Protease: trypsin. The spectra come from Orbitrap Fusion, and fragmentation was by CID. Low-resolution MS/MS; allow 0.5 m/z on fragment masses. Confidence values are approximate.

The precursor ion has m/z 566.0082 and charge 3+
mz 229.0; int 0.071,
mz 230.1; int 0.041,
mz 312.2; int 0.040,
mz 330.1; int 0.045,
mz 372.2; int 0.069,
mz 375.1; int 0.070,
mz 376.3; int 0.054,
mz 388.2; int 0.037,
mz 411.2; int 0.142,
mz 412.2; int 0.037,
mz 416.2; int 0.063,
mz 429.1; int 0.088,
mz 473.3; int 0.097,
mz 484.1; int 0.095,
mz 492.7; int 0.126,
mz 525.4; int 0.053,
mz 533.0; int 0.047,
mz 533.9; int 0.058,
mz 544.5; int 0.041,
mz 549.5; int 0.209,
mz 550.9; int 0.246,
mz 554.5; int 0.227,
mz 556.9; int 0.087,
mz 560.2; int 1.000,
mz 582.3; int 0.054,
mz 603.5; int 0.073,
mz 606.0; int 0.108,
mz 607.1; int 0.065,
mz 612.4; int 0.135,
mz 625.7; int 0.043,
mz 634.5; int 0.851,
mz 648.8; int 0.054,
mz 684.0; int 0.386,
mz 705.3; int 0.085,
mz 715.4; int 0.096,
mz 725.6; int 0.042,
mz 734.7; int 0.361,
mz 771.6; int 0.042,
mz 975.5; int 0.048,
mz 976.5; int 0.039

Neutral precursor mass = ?
Applying (m/z − 1.00728) × 3 yields 1695.003 Da.

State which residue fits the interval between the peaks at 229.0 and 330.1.
Difference 101.1, in line with threonine (T) (residue mass 101.0).

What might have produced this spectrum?
NNTVGLIQLNRPK(tmt)
Reliability: very strong

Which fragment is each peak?
precursor-H2O+++ = 560.2 | y9++ = 634.5 | y10++ = 684.0 | y11++ = 734.7 | y7++ = 549.5 | b4-H2O = 411.2 | b11++ or y3-NH3 = 612.4 | y6++ = 492.7 | y8++ = 606.0 | y2 = 473.3 | b4 or y5++ = 429.1 | b11-H2O++ = 603.5 | b2 = 229.0 | y4++ = 372.2 | b6-NH3 = 582.3 | b10-H2O++ = 525.4 | b3 = 330.1 | b3-H2O = 312.2

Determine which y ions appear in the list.
y2, y4, y6, y7, y8, y9, y10 and y11.

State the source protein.
Enoyl-CoA hydratase, mitochondrial (ECHS1, P30084), residues 44 to 56.

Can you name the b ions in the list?
b2 and b3.